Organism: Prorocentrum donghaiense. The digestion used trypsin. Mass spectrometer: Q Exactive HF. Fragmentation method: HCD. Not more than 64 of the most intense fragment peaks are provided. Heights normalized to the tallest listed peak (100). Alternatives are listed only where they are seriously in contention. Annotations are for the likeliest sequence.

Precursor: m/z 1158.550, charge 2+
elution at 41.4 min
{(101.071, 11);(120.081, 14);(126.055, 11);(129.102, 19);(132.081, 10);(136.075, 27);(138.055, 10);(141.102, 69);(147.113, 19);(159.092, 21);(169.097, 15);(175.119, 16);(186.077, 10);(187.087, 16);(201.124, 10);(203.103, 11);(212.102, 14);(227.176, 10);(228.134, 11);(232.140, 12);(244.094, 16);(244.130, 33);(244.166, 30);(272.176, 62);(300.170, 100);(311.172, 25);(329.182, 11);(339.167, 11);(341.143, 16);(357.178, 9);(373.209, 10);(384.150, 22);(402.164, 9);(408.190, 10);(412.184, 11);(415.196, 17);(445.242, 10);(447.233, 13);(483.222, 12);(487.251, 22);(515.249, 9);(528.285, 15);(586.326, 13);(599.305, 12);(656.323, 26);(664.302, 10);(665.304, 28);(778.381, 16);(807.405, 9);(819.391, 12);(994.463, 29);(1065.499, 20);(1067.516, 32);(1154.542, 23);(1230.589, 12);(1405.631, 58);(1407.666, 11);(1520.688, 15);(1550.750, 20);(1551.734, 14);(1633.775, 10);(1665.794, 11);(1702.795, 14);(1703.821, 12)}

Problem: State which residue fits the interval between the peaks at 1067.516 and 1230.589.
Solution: Spacing 163.073 -> tyrosine (Y), residue mass 163.063.

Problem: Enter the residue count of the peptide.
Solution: 23 amino acid residues.

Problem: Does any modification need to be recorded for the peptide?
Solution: No, there is none to report.

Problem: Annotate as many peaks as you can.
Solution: 120.081 (F immonium); 129.102 (y1-H2O); 136.075 (Y immonium); 147.113 (y1); 228.134 (int. GGI); 244.094 (b3); 244.166 (y2); 329.182 (a4); 339.167 (b4-H2O); 357.178 (b4); 373.209 (y3); 487.251 (a6); 515.249 (b6); 599.305 (y5); 656.323 (y6); 819.391 (y7); 1067.516 (y9); 1230.589 (y10); 1702.795 (y16)

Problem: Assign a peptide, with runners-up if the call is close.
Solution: {"EGGISAVGGTGSIYTFYGPEEPK": "confident"}

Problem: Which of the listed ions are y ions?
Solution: y1, y2, y3, y5, y6, y7, y9, y10 and y16.

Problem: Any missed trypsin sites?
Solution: Zero.

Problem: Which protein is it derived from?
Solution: DUF6815 domain-containing protein (PCOR1329_LOCUS18763, A0ABN9RAG6, Prorocentrum cordatum), residues 520 to 542 (other genes whose proteins hold it: 2).

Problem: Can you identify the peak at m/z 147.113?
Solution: The signal at m/z 147.113 corresponds to y1, namely the last residue (K), charge 1+.